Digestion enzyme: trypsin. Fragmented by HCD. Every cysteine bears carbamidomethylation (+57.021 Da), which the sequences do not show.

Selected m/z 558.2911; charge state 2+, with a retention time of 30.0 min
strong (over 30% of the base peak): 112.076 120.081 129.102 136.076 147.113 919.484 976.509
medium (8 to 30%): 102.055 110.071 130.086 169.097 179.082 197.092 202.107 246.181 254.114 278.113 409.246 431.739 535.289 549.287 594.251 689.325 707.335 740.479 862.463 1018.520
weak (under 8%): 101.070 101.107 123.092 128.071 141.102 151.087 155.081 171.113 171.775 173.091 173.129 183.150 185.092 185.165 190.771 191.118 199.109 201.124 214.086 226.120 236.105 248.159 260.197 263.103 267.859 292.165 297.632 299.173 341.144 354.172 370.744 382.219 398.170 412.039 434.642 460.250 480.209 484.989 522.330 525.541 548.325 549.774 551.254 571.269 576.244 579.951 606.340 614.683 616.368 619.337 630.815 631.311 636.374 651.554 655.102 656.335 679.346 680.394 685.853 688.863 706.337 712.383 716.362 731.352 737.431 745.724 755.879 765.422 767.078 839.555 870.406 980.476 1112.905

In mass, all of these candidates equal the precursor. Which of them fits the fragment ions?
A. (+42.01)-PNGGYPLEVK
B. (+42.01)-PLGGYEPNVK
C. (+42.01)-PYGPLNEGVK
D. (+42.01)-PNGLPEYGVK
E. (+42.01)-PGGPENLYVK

Choose E, (+42.01)-PGGPENLYVK.

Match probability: 99%
Assignments: {"y(1)": 147.113, "y(2)": 246.181, "y(3)": 409.246, "y(4)": 522.330, "y(5)": 636.374, "y(6)": 765.422, "y(7)": 862.463, "y(7)++": 431.739, "y(8)": 919.484, "y(8)++": 460.250, "y(9)": 976.509, "b(2)": 197.092, "b(3)": 254.114, "b(5)": 480.209, "b(6)": 594.251, "b(7)": 707.335, "b(8)": 870.406, "y(1)-H2O": 129.102, "y(1)-NH3": 130.086, "y(5)-NH3": 619.337, "b(2)-H2O": 179.082, "b(3)-H2O": 236.105, "b(6)-H2O": 576.244, "b(7)-H2O": 689.325, "a(1)": 112.076, "a(2)": 169.097, "a(3)": 226.120, "a(7)": 679.346, "prec-H2O++": 549.287, "prec-NH3++": 549.774, "GP internal": 155.081, "PEN internal": 341.144, "GPEN internal": 398.170, "PENLYV internal": 716.362, "immonium K": 101.107, "immonium E": 102.055, "immonium Y": 136.076}